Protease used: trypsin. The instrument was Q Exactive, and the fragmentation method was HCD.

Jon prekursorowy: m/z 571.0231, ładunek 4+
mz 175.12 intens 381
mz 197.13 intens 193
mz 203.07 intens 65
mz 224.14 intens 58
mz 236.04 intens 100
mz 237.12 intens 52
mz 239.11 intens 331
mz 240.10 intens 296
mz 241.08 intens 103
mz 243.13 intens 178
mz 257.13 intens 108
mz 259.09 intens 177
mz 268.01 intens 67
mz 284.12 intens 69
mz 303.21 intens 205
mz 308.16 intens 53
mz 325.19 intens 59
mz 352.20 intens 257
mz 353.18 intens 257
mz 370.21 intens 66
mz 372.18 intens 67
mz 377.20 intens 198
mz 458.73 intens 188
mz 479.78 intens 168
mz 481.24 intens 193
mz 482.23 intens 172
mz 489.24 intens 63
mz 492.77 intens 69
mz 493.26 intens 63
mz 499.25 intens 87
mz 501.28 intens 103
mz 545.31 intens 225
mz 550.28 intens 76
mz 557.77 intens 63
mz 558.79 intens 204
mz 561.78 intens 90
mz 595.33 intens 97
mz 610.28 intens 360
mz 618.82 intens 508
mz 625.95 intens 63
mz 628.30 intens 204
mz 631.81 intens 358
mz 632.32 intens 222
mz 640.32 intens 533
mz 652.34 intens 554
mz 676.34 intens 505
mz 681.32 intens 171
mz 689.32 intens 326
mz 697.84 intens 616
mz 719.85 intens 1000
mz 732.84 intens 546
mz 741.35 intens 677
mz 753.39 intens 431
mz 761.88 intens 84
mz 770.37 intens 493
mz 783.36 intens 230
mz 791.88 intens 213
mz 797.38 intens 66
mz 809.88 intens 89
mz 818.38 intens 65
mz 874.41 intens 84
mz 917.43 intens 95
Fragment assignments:
m/z 175.12: y1
m/z 545.31: y4
m/z 501.28: y7++
m/z 558.79: y8++
m/z 640.32: y9++
m/z 697.84: y10++
m/z 741.35: y11++
m/z 791.88: y12++
m/z 257.13: b2
m/z 370.21: b3
m/z 499.25: b4
m/z 628.30: b5
m/z 492.77: y7-NH3++
m/z 550.28: y8-NH3++
m/z 631.81: y9-NH3++
m/z 689.32: y10-NH3++
m/z 732.84: y11-NH3++
m/z 818.38: y13-H2O++
m/z 239.11: b2-H2O
m/z 240.10: b2-NH3
m/z 352.20: b3-H2O
m/z 353.18: b3-NH3
m/z 481.24: b4-H2O
m/z 610.28: b5-H2O
m/z 681.32: b6-H2O
m/z 783.36: b7-NH3
m/z 203.07: int. SD
m/z 241.08: int. EE-H2O
m/z 243.13: int. IE
m/z 259.09: int. EE
m/z 372.18: int. IEE
Ranking:
- QQIEEATSDYDREK[+43.0058]LQER 0.85
Mods: carbamylation on K14 | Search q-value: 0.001 | Neutral mass: 2280.063 Da | Order not shown by the fragments: R12-K14, L15-E17